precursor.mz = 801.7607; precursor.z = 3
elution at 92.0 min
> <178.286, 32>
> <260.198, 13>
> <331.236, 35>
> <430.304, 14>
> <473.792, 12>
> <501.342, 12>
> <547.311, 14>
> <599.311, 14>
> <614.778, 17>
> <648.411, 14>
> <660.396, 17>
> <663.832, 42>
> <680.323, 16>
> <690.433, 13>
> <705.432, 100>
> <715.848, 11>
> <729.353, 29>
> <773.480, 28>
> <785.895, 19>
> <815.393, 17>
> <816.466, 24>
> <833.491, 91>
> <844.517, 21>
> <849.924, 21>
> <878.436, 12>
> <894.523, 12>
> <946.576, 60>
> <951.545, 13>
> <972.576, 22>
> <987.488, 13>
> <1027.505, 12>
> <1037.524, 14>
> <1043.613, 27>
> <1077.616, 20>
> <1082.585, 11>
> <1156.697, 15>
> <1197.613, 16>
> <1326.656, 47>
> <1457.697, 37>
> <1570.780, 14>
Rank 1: IVGIHGIGFGMDEMLQGFAVALK
ID confidence: confident, 99%
Other candidates: none close
Elemental formula: C110H175N27O29S2
Theoretical neutral mass: 2402.2490 Da
From protein: Glutathione reductase (gor, P06715)
Taxon: Escherichia coli
Measured neutral mass: 2402.260 Da
Interpreted peaks:
* 705.432 = y7
* 833.491 = y8
* 946.576 = y9
* 1326.656 = b13
* 663.832 = b13++
* 1457.697 = b14
* 331.236 = y3
* 729.353 = b14++
* 816.466 = y8-NH3
* 849.924 = b16++
* 1077.616 = y10
* 785.895 = b15++
* 1197.613 = b12
* 648.411 = y6
* 1570.780 = b15
* 599.311 = b12++
* 430.304 = y4
* 690.433 = b7
* 260.198 = y2
* 987.488 = b19++
* 951.545 = b10
* 501.342 = y5
* 473.792 = y9++
* 878.436 = b17++
* 894.523 = b9
* 1082.585 = b11
Probable second peptide in the scan: ANDAAGDGTTTATVLAQAIITEGLK (3+), giving y5 547.311, y6 660.396, y7 773.480, y8 844.517, y9 972.576, y10 1043.613, y11 1156.697

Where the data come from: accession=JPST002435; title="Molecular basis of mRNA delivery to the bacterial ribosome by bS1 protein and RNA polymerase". The sample originates from Escherichia coli. Recorded for this sample: fraction: peptide SEC fraction 7. The digestion used trypsin. Measured on Orbitrap Fusion Lumos (HCD).